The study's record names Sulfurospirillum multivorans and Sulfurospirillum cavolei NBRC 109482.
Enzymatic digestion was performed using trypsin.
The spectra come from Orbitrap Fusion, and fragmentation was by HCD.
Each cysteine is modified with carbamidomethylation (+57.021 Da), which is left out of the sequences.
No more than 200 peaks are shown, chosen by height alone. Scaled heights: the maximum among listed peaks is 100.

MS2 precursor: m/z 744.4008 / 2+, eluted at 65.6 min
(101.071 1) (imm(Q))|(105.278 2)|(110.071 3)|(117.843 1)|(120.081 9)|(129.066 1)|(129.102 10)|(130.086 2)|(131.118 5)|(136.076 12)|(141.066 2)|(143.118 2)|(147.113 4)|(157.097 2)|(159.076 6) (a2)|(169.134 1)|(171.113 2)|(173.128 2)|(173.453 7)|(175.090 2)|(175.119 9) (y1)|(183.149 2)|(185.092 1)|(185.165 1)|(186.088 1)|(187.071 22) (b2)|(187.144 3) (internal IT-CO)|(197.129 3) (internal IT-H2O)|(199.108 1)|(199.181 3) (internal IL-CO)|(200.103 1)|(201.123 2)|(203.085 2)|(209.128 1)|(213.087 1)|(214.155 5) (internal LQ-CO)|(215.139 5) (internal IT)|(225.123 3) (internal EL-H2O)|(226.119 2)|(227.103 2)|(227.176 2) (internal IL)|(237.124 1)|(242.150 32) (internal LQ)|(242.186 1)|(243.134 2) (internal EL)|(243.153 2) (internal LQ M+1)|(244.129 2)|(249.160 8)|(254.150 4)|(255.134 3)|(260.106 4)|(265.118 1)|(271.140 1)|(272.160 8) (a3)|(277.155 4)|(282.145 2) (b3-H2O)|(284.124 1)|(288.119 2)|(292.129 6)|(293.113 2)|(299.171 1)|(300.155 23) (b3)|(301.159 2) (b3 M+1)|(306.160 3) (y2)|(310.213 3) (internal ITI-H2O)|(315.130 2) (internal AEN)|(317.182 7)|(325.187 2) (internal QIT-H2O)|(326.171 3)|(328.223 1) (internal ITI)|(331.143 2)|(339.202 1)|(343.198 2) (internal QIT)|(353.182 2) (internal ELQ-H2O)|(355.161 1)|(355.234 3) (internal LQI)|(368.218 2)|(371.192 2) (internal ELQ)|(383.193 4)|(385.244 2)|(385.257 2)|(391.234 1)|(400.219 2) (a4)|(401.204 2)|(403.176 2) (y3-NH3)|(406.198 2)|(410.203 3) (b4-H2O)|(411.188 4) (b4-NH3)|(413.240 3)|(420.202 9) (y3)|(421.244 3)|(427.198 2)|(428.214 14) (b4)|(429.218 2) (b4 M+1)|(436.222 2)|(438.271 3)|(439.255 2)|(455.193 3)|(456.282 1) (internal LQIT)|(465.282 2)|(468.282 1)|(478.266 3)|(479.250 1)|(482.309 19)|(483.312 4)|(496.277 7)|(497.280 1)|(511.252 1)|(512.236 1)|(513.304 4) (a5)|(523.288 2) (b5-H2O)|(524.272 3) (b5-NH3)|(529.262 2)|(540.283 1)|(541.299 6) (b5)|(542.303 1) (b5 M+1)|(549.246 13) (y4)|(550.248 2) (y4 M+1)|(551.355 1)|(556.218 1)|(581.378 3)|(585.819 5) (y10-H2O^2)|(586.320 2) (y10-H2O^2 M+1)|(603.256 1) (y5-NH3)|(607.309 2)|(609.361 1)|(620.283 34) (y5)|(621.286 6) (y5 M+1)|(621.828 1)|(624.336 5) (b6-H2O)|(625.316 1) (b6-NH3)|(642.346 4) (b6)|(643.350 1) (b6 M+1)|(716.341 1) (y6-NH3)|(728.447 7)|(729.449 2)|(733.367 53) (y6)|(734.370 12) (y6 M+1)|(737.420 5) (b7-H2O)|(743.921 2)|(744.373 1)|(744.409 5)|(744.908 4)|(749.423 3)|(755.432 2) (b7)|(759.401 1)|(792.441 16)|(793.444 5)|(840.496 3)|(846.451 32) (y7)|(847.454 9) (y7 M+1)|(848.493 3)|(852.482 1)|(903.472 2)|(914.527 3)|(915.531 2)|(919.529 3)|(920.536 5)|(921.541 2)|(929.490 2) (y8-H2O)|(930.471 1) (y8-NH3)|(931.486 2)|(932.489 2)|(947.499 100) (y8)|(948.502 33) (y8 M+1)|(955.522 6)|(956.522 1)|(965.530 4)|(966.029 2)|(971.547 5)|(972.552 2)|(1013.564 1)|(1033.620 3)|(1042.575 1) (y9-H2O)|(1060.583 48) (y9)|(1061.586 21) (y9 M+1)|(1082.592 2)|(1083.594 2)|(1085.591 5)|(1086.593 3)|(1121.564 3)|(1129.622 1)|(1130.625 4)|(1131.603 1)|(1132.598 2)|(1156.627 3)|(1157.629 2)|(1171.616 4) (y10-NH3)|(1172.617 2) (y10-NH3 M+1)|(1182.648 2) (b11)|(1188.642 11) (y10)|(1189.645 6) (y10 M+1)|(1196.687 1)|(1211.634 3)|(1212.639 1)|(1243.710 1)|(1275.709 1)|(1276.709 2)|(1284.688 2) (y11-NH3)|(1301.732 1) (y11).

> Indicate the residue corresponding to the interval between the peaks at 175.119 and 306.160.
The gap equals 131.041 and corresponds to methionine (M), which has a residue mass of 131.040.

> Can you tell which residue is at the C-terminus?
Residue: arginine (R).

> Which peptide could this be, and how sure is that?
1. GELQITILAENMR (confidence 0.99)
Apparently also in the isolation window: MAGAANGWFVPPIR/2 at m/z 743.89, with 203.09 (b2), 260.11 (b3), 331.14 (b4), 385.26 (y3), 482.31 (y4), 581.38 (y5), 728.45 (y6), 914.53 (y7), 971.55 (y8), 1085.59 (y9), 1156.63 (y10)